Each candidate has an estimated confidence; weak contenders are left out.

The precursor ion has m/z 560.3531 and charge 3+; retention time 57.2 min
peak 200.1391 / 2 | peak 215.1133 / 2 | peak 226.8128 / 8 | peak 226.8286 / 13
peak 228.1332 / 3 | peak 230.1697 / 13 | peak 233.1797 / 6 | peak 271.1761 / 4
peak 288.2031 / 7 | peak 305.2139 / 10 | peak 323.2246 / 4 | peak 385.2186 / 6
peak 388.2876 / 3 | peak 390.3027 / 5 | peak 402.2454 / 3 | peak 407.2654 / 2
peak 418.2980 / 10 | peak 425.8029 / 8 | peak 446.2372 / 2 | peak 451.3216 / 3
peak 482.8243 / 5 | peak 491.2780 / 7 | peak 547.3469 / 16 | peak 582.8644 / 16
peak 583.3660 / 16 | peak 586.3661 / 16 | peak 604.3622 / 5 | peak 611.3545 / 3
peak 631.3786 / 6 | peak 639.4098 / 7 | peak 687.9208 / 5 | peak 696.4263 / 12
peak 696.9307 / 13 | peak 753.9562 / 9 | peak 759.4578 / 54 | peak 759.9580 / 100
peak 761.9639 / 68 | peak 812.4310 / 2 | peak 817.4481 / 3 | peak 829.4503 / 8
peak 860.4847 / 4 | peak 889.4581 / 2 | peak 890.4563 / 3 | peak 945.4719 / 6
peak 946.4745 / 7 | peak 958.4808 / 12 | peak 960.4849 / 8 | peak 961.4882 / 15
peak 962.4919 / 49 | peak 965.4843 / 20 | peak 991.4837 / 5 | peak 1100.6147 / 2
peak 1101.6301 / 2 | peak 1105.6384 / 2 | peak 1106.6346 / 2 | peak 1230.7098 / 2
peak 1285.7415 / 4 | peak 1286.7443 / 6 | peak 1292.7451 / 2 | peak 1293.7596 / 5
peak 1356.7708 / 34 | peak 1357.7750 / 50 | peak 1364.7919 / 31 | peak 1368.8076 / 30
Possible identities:
- [+304.2071]-LK[+304.2071]NEALNIR (high, 99%)
PTMs: a TMTpro tag on the N-terminus and a TMTpro tag on K2
Calculated monoisotopic mass: 1678.0387 Da
Precursor error: -0.7 ppm
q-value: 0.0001
Organism: Bdellovibrio bacteriovorus
Observed mass: 1678.037 Da
Order taken from the database: I8-R9
Interpreted peaks:
- y2-17, 271.1761
- y2, 288.2031
- tag ion, 305.2139
- y3-17, 385.2186
- a1, 390.3027
- y3, 402.2454
- b1, 418.2980
- b2(2+), 425.8029
- b3(2+), 482.8243
- b4(2+), 547.3469
- b5(2+), 582.8644
- b5(2+) iso1, 583.3660
- y5, 586.3661
- y8(2+), 631.3786
- b6(2+), 639.4098
- b7-17(2+), 687.9208
- b7(2+), 696.4263
- b7(2+) iso1, 696.9307
- y7-17, 812.4310
- y7, 829.4503

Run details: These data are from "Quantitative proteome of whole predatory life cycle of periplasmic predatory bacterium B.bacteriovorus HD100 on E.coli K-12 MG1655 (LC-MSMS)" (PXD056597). The sample was sourced from Bdellovibrio bacteriovorus HD100. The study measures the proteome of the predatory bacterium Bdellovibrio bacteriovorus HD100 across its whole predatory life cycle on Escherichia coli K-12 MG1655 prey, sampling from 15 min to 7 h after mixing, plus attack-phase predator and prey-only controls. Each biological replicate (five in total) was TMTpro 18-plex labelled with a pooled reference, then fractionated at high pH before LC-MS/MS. Sample conditions: strain: HD100 and K-12 MG1655; material: cell pellet; genotype: wild type; medium: Ca/HEPES buffer. The enzyme used for digestion was trypsin. These spectra were measured on Orbitrap Fusion Lumos.